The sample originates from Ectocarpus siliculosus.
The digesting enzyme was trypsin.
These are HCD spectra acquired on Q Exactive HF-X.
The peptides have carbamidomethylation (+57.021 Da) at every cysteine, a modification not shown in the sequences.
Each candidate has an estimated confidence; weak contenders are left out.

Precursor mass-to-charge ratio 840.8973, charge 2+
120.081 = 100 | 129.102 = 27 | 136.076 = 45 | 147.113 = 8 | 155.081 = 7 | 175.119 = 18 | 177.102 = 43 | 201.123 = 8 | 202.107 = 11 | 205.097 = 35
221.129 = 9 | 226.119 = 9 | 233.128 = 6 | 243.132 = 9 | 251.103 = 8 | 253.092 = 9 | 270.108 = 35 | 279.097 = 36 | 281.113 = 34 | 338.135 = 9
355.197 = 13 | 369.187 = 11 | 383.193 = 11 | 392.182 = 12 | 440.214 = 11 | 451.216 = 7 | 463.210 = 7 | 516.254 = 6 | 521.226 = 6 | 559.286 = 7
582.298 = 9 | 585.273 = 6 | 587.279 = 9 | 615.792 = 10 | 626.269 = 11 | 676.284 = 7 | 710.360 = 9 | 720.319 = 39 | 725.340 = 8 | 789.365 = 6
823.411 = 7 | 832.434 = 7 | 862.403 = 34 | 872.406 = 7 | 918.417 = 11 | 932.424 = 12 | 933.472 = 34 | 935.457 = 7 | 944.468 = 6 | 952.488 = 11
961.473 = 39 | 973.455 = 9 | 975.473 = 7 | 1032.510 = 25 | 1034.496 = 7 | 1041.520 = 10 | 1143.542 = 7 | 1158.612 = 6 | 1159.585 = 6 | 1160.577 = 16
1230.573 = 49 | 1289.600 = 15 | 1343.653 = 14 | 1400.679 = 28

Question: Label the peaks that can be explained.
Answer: 120.081 is F immonium | 136.076 is Y immonium | 155.081 is int PG | 177.102 is int GF-CO | 205.097 is int GF | 243.132 is int IE | 251.103 is a2 | 270.108 is int PGD | 279.097 is b2 | 281.113 is y2 | 338.135 is y3 | 383.193 is int PGDI | 392.182 is b3 | 440.214 is int PGDIG | 451.216 is y4 | 521.226 is b4 | 587.279 is int PGDIGF | 615.792 is b11^2+ | 720.319 is y7 | 862.403 is b7 | 933.472 is a8 | 961.473 is b8 | 1032.510 is y10 | 1143.542 is y11-NH3 | 1160.577 is y11 | 1230.573 is b11 | 1289.600 is y12 | 1343.653 is b12 | 1400.679 is b13

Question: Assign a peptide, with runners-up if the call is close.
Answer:
  YDIEQGRVPGDIGFD (prob. 0.99)